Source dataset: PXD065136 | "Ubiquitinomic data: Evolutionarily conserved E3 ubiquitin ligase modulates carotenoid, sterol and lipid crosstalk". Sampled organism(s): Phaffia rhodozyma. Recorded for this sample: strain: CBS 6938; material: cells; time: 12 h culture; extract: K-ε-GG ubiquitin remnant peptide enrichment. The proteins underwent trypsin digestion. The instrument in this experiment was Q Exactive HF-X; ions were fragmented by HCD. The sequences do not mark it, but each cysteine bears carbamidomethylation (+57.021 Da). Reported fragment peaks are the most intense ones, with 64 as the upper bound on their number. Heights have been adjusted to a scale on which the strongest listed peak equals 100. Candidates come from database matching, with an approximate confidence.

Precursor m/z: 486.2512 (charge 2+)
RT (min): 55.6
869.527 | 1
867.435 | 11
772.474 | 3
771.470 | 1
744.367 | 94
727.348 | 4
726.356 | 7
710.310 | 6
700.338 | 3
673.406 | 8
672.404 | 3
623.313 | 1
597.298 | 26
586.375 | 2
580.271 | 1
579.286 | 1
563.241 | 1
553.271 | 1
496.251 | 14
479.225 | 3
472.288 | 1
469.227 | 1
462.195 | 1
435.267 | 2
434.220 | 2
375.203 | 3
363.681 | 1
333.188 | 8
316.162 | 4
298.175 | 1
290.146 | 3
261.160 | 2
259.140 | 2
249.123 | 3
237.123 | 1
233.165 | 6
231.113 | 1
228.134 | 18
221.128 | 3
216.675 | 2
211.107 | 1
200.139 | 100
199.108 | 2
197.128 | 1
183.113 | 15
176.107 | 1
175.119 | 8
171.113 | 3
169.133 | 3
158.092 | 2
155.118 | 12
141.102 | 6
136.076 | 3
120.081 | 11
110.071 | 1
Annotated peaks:
175.119  y1 +R
333.188  y3 +GT
496.251  y4 +Y
597.298  y5 +T
744.367  y6 +F
228.134  b2 +NI
375.203  b3 +F
158.092  y1-NH3
259.140  y2-NH3
316.162  y3-NH3
479.225  y4-NH3
579.286  y5-H2O
580.271  y5-NH3
290.146  y5-H2O^2+
726.356  y6-H2O
363.681  y6-H2O^2+
211.107  b2-NH3
200.139  a2
221.128  FT-CO internal
231.113  FT-H2O internal
233.165  IF-CO internal
249.123  FT internal
261.160  IF internal
120.081  imm(F)
136.076  imm(Y)
Leading candidate: NIFTYGTR
Est. probability: 0.99
Mods: none
Molecular formula: C44H66N12O13
Monoisotopic mass: 970.4872 Da
Explained intensity: 76%
Cleavages seen: 5 of 7
Source protein: mitochondrial processing peptidase (A0A0F7SIP6)
Residues: 400-407
Taxon: Phaffia rhodozyma
Precursor neutral mass: 970.488 Da
Likely interfering peptide: TPVSLLSPR [z=2] - b2 199.108, b3 298.175, y4 472.288, y6 672.404, y7 771.470